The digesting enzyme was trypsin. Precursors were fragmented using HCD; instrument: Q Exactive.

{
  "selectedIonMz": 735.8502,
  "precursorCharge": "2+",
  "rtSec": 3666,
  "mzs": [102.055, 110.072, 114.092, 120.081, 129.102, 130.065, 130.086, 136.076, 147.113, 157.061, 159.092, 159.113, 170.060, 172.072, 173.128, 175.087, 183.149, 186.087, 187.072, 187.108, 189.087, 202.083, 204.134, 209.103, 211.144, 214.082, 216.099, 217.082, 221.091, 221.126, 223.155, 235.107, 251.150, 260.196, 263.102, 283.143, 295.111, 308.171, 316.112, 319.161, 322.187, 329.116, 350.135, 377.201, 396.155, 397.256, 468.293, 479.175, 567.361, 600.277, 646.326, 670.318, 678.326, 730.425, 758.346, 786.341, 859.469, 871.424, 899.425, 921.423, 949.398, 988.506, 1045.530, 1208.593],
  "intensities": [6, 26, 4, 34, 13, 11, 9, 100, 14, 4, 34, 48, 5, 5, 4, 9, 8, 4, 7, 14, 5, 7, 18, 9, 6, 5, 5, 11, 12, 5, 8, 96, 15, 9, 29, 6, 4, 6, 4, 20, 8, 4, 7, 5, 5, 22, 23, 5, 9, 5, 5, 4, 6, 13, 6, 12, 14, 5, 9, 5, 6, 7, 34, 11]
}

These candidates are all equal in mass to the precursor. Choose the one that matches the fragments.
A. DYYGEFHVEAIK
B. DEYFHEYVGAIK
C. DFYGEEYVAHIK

Best fit: C

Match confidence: 99%
Identified fragments:
147.113,y1
260.196,y2
397.256,y3
468.293,y4
567.361,y5
730.425,y6
859.469,y7
988.506,y8
1045.530,y9
1208.593,y10
263.102,b2
129.102,y1-H2O
130.086,y1-NH3
235.107,a2
187.072,int GE
209.103,int AH
221.091,int YG
223.155,int HI-CO
251.150,int HI
308.171,int VAH
316.112,int GEE
322.187,int AHI
350.135,int YGE
479.175,int YGEE
102.055,imm. E
110.072,imm. H
120.081,imm. F
136.076,imm. Y